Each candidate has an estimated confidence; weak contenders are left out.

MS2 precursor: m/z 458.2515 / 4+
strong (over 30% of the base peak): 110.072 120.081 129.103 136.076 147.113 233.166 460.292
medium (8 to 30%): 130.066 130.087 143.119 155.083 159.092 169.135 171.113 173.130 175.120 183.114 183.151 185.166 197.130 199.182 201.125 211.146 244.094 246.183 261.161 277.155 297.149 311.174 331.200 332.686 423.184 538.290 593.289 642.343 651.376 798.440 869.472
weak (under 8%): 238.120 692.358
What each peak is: imm H (110.072), y1-18 (129.103), y1-17 (130.087), y1 (147.113), b2 (155.083), y2 (246.183), b6^2 (297.149), b4 (423.184), b12^2 (538.290), b6 (593.289), y6 (642.343), b7 (692.358), y9 (869.472)
Potential peptides:
- PGMHIGVVGLGGLGHMAVK (99%)
Mods: none | Calculated mass: 1828.9804 Da | Cleavages seen: 9 of 18 | Observed mass: 1828.977 Da

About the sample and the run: Protease used: trypsin. Fragmentation: HCD.